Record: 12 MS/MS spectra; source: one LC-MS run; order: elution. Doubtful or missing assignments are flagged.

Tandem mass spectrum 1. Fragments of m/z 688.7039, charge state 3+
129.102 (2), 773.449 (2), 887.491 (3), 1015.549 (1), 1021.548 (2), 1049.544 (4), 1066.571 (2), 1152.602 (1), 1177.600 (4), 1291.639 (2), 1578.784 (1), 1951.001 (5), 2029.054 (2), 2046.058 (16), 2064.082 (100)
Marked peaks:
mz,ion
773.449,y7
887.491,y8 +N
1015.549,y9 +Q
1152.602,y10 +H
1951.001,y16
1049.544,b8
1177.600,b9 +Q
1291.639,b10 +N
1578.784,b13 +STV
1021.548,a8
2064.082,precursor
Sequence: LKERQQEHQNSTVPRTL
Probability: 90%
Mods: none
Organism: Bos taurus

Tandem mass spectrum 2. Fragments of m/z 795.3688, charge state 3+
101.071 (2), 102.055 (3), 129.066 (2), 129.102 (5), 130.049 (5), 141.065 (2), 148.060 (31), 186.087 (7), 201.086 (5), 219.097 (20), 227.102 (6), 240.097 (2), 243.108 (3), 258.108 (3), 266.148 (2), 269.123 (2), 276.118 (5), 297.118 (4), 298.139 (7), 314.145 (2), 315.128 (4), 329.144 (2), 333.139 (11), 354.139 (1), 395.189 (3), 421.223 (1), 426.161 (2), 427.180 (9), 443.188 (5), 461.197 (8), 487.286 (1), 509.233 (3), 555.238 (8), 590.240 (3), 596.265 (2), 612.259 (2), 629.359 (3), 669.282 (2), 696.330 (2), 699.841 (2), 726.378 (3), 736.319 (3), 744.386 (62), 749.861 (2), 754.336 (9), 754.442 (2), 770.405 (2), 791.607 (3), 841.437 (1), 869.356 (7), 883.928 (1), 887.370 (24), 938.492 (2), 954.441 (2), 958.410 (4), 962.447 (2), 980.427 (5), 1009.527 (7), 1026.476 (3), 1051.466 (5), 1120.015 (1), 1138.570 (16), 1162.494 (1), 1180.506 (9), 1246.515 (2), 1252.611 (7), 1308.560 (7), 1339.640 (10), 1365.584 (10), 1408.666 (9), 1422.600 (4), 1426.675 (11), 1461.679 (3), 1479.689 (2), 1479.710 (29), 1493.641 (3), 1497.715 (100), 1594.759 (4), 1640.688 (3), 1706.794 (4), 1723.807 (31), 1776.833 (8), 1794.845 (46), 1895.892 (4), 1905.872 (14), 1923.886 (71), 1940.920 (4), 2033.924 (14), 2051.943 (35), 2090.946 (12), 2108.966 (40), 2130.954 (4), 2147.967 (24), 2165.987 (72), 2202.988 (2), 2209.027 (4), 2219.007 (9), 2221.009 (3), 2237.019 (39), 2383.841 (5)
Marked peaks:
mz,ion
148.060,y1 +E
219.097,y2 +A
276.118,y3 +G
333.139,y4 +G
461.197,y5 +Q
590.240,y6 +E
887.370,y9 +PEA
958.410,y10 +A
1246.515,y13 +NSS
1640.688,y17
487.286,b4
629.359,b6 +AA
744.386,b7 +D
841.437,b8 +P
421.223,b8(2+)
938.492,b9 +P
1009.527,b10 +A
1138.570,b11 +E
1252.611,b12 +N
1339.640,b13 +S
1426.675,b14 +S
1497.715,b15 +A
1594.759,b16 +P
1723.807,b17 +E
1794.845,b18 +A
1923.886,b19 +E
962.447,b19(2+)
2051.943,b20 +Q
1026.476,b20(2+)
2108.966,b21 +G
2165.987,b22 +G
2237.019,b23 +A
130.049,y1-H2O
201.086,y2-H2O
258.108,y3-H2O
315.128,y4-H2O
443.188,y5-H2O
869.356,y9-H2O
726.378,b7-H2O
1408.666,b14-H2O
1479.710,b15-H2O
1706.794,b17-NH3
1776.833,b18-H2O
1905.872,b19-H2O
2033.924,b20-H2O
2090.946,b21-H2O
2147.967,b22-H2O
2219.007,b23-H2O
1895.892,a19
2209.027,a23
129.066,int. GA
186.087,int. QG
227.102,int. PE
243.108,int. QGG
266.148,int. PPA
298.139,int. PAE
314.145,int. QGGA
329.144,int. AEQ
395.189,int. PPAE
427.180,int. PEAE
509.233,int. PPAEN
555.238,int. PEAEQ
596.265,int. PPAENS
612.259,int. PEAEQG
101.071,imm. Q
102.055,imm. E
Sequence: KETKAADPPAENSSAPEAEQGGAE
Probability: 99%
Mods: none
Organism: Bos taurus

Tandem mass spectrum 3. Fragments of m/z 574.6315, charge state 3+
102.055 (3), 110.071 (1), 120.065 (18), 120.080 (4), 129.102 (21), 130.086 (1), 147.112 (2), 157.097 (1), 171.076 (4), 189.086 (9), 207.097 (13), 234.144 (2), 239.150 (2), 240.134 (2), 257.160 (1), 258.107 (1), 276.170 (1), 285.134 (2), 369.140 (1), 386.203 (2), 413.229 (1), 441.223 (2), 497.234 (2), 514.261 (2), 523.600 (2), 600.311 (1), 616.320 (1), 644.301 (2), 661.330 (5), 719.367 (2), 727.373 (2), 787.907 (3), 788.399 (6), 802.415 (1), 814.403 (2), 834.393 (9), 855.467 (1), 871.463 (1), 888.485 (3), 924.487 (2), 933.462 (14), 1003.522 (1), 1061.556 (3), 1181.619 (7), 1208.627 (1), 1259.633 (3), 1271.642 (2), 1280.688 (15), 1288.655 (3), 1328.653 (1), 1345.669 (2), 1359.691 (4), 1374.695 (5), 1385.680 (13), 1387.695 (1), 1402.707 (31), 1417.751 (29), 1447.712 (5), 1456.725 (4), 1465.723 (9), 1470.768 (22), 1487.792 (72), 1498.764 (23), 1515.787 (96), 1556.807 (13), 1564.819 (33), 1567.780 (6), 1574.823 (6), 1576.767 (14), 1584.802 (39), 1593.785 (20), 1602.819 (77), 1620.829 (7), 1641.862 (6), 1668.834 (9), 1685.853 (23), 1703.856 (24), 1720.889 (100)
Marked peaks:
mz,ion
120.065,y1 +T
207.097,y2 +S
719.367,y7
834.393,y8 +D
933.462,y9 +V
1061.556,y10 +K
1208.627,y11 +F
1465.723,y13 +EQ
1593.785,y14 +Q
257.160,b2 +KQ
386.203,b3 +E
514.261,b4 +Q
661.330,b5 +F
888.485,b7 +KV
1003.522,b8 +D
1288.655,b10 +RE
1402.707,b12 +GG
1515.787,b13 +L
1602.819,b14 +S
102.055,y1-H2O
189.086,y2-H2O
1447.712,y13-H2O
1576.767,y14-NH3
239.150,b2-H2O
240.134,b2-NH3
120.080,b2-H2O(2+)
497.234,b4-NH3
644.301,b5-NH3
871.463,b7-NH3
1271.642,b10-NH3
1328.653,b11-NH3
1385.680,b12-NH3
1498.764,b13-NH3
1584.802,b14-H2O
1487.792,a13
1574.823,a14
258.107,int. QE
276.170,int. FK
Sequence: KQEQFKVDREGGLST
Probability: 99%
Mods: none
Probably mixed in: GVFHVEKNGRYSISK, charge 3, m/z 574.31; its peaks: y1 147.112, b2 157.097, y2 234.144, b4 441.223, y8 924.487, y10 1181.619, y11 1280.688, b12 1374.695, y12 1417.751, y13 1564.819

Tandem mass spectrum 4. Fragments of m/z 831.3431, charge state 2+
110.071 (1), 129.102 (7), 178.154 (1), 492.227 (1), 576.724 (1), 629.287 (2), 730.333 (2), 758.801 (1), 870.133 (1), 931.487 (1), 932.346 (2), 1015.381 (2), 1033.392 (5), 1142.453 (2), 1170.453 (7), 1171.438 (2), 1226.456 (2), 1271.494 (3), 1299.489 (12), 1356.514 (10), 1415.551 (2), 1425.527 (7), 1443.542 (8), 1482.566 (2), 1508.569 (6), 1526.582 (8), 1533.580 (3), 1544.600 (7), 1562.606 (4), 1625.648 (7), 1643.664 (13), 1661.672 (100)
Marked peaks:
mz,ion
492.227,y5
1533.580,y15
1170.453,b11
1443.542,b14 +SEG
932.346,b9-H2O
576.724,b11-H2O(2+)
1425.527,b14-H2O
1142.453,a11
1415.551,a14
1661.672,precursor
Sequence: KGICCDSENYGSEGLS
Probability: 60%

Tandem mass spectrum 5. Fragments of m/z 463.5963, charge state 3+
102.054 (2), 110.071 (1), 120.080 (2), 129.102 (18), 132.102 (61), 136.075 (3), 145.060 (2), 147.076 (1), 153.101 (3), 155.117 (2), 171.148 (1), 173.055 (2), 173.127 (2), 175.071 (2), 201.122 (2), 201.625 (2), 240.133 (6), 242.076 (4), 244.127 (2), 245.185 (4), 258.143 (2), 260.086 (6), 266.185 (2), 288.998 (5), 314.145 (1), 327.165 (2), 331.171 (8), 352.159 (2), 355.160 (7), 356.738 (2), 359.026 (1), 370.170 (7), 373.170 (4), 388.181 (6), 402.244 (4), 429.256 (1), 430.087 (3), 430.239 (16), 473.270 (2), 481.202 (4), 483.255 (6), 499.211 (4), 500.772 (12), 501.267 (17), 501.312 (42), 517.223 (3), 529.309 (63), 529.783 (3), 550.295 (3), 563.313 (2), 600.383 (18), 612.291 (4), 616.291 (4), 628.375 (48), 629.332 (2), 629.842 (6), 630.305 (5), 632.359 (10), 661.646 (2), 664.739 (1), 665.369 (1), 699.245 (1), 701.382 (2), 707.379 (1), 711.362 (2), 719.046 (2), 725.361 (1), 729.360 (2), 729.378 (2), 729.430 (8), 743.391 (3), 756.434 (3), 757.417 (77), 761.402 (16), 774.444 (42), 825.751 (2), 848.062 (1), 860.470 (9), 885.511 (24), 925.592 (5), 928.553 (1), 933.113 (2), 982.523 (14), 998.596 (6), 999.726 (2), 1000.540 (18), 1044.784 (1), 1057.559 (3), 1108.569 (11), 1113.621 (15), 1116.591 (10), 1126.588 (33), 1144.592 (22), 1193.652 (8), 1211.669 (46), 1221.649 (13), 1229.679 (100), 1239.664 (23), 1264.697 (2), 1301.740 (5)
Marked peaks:
mz,ion
132.102,y1 +L
245.185,y2 +L
632.359,y6
761.402,y7 +E
860.470,y8 +V
1301.740,y12
175.071,b2 +SS
331.171,b3 +R
430.239,b4 +V
529.309,b5 +V
628.375,b6 +V
757.417,b7 +E
885.511,b8 +K
1000.540,b9 +D
500.772,b9(2+)
1057.559,b10 +G
1144.592,b11 +S
743.391,y7-H2O
314.145,b3-NH3
982.523,b9-H2O
1126.588,b11-H2O
1239.664,b12-H2O
147.076,a2
402.244,a4
501.312,a5
600.383,a6
1116.591,a11
145.060,int. GS
173.055,int. DG
173.127,int. SL-CO
201.122,int. SL
240.133,int. EK-H2O
242.076,int. DGS-H2O
244.127,int. KD
258.143,int. EK
260.086,int. DGS
355.160,int. EKD-H2O
373.170,int. EKD
388.181,int. KDGS
102.054,imm. E
Sequence: SSRVVVEKDGSLL
Probability: 99%
Mods: none
Organism: Bos taurus

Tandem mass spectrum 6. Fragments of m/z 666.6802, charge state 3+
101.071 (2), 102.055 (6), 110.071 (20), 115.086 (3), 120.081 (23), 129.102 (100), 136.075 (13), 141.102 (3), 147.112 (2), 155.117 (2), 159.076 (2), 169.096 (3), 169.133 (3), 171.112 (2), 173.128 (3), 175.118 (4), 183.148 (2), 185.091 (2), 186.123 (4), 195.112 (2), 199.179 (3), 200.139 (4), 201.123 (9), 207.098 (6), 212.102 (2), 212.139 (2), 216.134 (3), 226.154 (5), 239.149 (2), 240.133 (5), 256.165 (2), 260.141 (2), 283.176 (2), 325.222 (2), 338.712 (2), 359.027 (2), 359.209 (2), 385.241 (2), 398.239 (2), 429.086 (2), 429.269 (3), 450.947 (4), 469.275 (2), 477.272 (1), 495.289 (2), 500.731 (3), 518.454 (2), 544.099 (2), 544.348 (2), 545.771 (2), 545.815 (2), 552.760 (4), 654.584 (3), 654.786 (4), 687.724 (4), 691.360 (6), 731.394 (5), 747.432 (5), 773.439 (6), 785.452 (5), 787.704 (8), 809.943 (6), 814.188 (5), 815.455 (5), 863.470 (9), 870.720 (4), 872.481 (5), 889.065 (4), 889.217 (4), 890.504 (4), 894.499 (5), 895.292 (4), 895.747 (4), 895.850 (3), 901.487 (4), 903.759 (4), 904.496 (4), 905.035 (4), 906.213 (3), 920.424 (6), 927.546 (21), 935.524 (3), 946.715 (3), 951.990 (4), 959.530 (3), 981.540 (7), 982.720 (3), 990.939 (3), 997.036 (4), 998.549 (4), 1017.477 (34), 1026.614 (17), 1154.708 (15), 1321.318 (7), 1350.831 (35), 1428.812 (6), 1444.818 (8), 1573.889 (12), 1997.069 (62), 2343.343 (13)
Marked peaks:
mz,ion
147.112,y1 +K
691.360,y7
920.424,y9 +ND
1017.477,y10 +P
552.760,y11(2+) +S
747.432,b6
894.499,b7 +F
981.540,b8 +S
129.102,y1-H2O
200.139,y2-H2O
201.123,y2-NH3
500.731,y10-NH3(2+)
212.139,b2-H2O
171.112,b3-NH3(2+)
469.275,b4-H2O
102.055,imm. E
120.081,imm. F
Sequence: KTKEFLFSPNDSASDIAK
Probability: 90%
Mods: none
Organism: Bos taurus

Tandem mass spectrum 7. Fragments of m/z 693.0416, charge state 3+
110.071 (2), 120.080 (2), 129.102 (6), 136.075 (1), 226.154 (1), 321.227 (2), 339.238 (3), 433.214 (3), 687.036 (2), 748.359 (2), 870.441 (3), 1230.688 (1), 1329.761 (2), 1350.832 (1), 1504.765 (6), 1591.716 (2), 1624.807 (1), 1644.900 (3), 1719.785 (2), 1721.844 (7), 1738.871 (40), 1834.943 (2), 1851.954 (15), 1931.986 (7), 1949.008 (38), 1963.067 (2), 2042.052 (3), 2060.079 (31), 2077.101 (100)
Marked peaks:
mz,ion
433.214,y4
748.359,y7 +SLD
1504.765,y13
1738.871,y15 +PH
1851.954,y16 +L
1949.008,y17 +P
226.154,b2 +KP
339.238,b3 +L
1230.688,b10
1329.761,b11 +V
1644.900,b14 +SLD
1624.807,y14-NH3
1721.844,y15-NH3
1834.943,y16-NH3
1931.986,y17-NH3
321.227,b3-H2O
687.036,precursor-H2O(3+)
2077.101,precursor
110.071,imm. H
120.080,imm. F
Sequence: KPLPHPRAWFVSLDGRSN
Probability: 90%
Mods: none
Organism: Bos taurus

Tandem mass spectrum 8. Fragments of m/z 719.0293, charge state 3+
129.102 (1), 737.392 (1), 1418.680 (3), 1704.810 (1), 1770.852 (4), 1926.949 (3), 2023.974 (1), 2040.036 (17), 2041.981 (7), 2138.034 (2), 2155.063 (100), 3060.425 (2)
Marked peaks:
mz,ion
737.392,y7
1770.852,y16
1926.949,y17 +R
2040.036,y18 +L
1418.680,b12
1704.810,b16
2023.974,b18 +YR
2155.063,precursor
Sequence: DLRPGIYRSNMDGSAAYRL
Probability: 90%
Mods: none
Organism: Bos taurus

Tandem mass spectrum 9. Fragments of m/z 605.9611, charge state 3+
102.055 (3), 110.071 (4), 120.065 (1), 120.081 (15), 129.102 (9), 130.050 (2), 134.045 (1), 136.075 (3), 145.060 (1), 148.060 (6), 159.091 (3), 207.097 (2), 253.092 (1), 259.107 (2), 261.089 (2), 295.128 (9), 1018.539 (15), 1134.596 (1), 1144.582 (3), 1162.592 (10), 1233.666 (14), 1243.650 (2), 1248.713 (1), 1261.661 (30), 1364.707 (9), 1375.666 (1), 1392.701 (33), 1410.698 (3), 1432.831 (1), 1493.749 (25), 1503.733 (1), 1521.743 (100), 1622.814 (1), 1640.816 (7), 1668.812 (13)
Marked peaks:
mz,ion
148.060,y1 +E
295.128,y2 +F
1018.539,b9
1162.592,b11 +GS
1261.661,b12 +V
1392.701,b13 +M
1521.743,b14 +E
1668.812,b15 +F
130.050,y1-H2O
1144.582,b11-H2O
1243.650,b12-H2O
1375.666,b13-NH3
1503.733,b14-H2O
1134.596,a11
1233.666,a12
1364.707,a13
1493.749,a14
1640.816,a15
145.060,int. GS
261.089,int. ME
102.055,imm. E
120.081,imm. F
136.075,imm. Y
Sequence: RGRYLSIGDGSVMEFE
Probability: 90%
Mods: none
Organism: Bos taurus

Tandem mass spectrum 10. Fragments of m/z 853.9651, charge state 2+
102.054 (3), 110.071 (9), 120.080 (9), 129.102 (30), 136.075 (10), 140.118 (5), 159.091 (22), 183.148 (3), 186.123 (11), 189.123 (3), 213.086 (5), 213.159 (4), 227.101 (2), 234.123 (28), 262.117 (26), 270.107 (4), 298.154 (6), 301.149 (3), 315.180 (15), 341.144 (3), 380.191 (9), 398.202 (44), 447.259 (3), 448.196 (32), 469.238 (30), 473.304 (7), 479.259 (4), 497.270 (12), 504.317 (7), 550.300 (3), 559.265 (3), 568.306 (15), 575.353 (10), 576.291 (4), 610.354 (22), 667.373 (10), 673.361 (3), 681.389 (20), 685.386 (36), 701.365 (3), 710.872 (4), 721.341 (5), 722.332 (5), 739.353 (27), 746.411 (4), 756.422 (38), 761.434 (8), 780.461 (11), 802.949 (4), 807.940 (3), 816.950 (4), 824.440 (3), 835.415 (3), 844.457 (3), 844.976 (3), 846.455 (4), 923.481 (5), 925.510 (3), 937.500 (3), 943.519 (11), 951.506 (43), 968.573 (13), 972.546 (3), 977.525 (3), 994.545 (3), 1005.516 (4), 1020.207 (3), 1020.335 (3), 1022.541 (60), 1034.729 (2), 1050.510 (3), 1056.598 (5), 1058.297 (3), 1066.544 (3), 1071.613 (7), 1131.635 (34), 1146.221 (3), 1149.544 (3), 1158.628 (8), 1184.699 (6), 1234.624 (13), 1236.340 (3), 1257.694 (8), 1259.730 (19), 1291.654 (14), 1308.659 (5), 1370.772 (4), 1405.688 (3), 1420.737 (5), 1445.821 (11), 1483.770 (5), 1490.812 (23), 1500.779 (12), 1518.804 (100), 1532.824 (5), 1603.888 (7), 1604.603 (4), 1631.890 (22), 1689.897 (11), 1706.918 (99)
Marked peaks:
mz,ion
189.123,y2 +IG
473.304,y5 +GKV
685.386,y7 +PD
756.422,y8 +A
968.573,y10 +LV
1131.635,y11 +Y
1259.730,y12 +K
1445.821,y13 +W
262.117,b2 +NF
448.196,b3 +W
576.291,b4 +K
739.353,b5 +Y
951.506,b7 +LV
1022.541,b8 +A
1234.624,b10 +PD
1518.804,b13 +GKV
1631.890,b14 +I
667.373,y7-H2O
559.265,b4-NH3
721.341,b5-H2O
722.332,b5-NH3
835.415,b6-NH3
1005.516,b8-NH3
701.365,b12-H2O(2+)
807.940,b14-NH3(2+)
234.123,a2
994.545,a8
1490.812,a13
1603.888,a14
1706.918,precursor
186.123,int. GK
213.086,int. PD
213.159,int. LV
270.107,int. PDG
301.149,int. DGK
315.180,int. WK
341.144,int. APDG
398.202,int. PDGK
447.259,int. YLVA
497.270,int. PDGKV
504.317,int. KYLV
610.354,int. PDGKVI
120.080,imm. F
136.075,imm. Y
159.091,imm. W
Sequence: NFWKYLVAPDGKVIG
Probability: 99%
Mods: none
Organism: Bos taurus

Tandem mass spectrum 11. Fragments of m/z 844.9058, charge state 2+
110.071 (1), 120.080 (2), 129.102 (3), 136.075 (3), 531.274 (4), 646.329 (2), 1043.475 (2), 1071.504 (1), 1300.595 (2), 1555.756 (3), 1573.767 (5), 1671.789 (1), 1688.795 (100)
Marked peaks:
mz,ion
646.329,y5
1043.475,b9
1300.595,b11 +AW
1555.756,b13 +VR
1688.795,precursor
120.080,imm. F
Sequence: (pyro)-QAAFLEERDAWVRD
Probability: 60%

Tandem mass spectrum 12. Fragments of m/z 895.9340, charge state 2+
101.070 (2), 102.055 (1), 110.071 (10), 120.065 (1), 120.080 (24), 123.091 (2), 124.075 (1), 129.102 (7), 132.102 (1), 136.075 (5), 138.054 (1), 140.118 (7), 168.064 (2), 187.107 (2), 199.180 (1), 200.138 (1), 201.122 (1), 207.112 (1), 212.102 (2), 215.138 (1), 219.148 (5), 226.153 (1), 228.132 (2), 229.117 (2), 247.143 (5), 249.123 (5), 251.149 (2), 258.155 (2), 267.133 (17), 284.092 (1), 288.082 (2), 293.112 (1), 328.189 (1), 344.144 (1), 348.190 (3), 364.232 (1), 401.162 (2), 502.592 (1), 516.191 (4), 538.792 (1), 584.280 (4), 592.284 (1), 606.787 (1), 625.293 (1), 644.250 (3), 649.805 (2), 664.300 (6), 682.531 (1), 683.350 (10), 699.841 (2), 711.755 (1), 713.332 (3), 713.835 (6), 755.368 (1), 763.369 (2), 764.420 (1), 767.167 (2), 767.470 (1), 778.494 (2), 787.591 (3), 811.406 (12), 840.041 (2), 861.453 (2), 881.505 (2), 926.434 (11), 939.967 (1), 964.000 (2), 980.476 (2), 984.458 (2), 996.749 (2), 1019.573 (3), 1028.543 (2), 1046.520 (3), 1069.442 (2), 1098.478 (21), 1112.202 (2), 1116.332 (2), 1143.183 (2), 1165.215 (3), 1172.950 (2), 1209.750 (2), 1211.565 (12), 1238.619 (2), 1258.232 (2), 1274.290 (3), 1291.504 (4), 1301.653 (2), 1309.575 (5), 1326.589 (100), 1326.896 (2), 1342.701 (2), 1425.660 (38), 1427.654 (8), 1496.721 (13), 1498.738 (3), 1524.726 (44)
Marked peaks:
mz,ion
120.065,y1 +T
267.133,y2 +F
258.155,b2 +TR
584.280,b4 +YY
683.350,b5 +V
811.406,b6 +Q
926.434,b7 +D
1098.478,b9 +GD
1211.565,b10 +L
1326.589,b11 +D
1425.660,b12 +V
713.332,b12(2+)
1524.726,b13 +V
102.055,y1-H2O
249.123,y2-H2O
348.190,y3-H2O
1309.575,b11-NH3
200.138,int. VQ-CO
201.122,int. DL-CO
219.148,int. VF-CO
228.132,int. VQ
229.117,int. DL
247.143,int. VF
288.082,int. DGD
344.144,int. DLD
401.162,int. DGDL
101.070,imm. Q
120.080,imm. F
136.075,imm. Y
Sequence: TRYYVQDGDLDVVFT
Probability: 99%
Mods: none
Organism: Bos taurus

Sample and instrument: Material from Bos taurus was analysed. These peptides were analyzed without prior protease digestion.